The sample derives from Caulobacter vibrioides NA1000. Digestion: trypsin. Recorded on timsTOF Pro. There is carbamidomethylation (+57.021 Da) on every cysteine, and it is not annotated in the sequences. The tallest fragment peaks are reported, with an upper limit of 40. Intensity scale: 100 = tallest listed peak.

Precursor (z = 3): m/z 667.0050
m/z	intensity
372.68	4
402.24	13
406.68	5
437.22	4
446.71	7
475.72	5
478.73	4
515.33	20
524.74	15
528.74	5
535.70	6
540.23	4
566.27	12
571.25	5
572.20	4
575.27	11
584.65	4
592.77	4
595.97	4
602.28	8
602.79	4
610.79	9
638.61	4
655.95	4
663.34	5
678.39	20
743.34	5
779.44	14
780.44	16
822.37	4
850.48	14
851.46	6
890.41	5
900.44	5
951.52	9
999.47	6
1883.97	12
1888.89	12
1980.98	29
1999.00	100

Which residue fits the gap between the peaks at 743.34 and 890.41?
The peaks are 147.07 apart, matching phenylalanine (F) with residue mass 147.07.

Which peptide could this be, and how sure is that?
DDKRNNFSATATYLLNR
Confidence in the match: confident

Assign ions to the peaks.
ion	m/z
y3	402.24
y4	515.33
b9 2+	524.74
b10-H2O 2+	566.27
b10 2+	575.27
b11-NH3 2+	602.28
b11 2+	610.79
y5	678.39
b6	743.34
y6	779.44
y7	850.48
b7	890.41
y8	951.52
y16	1883.97
prec	1999.00

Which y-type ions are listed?
y3, y4, y5, y6, y7, y8 and y16.

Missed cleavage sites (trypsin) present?
Yes, 2; the enzyme did not cut after K3 and R4.

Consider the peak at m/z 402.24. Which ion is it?
That's y3 at m/z 402.24, in other words the last 3 residues (LNR), charge 1+.